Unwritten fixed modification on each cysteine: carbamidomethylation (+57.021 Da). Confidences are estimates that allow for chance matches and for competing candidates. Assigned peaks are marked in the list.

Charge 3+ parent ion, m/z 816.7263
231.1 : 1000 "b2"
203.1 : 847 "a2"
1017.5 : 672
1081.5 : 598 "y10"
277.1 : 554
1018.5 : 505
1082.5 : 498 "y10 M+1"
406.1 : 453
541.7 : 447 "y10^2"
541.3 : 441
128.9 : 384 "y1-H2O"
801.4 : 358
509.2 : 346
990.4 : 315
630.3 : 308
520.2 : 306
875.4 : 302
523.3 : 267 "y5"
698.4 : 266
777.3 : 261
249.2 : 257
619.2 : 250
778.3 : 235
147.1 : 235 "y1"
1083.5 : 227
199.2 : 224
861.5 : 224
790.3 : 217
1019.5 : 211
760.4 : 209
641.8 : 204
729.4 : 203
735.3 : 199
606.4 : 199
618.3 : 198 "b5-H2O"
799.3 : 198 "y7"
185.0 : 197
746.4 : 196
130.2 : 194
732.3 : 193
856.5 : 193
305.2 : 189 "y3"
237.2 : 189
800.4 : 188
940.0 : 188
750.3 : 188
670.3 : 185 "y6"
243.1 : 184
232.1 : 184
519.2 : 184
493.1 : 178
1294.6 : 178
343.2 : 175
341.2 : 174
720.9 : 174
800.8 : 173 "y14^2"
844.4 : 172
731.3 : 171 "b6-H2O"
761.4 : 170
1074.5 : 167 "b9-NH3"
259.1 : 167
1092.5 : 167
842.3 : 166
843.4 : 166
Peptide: TEFEELVKDFEPGKEM[+15.9949]AFSAK
Est. probability: 99%
Modifications: oxidation on M16
Calculated monoisotopic mass: 2447.1566 Da
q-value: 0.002
Protein: Trigger factor (tig, Q118P4)
Protein's organism: Trichodesmium erythraeum
Order taken from the database: T1-E2, F3-V7, K8-E11, P12-K14, A17-F18, S19-A20

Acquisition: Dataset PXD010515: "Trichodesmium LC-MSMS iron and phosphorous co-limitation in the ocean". The sample was prepared from Trichodesmium erythraeum IMS101. Experimental condition: strain: IMS101. For digestion, trypsin was used. Acquisition was done on Orbitrap Fusion. Fragments were measured at unit resolution, so match them within 0.5 m/z.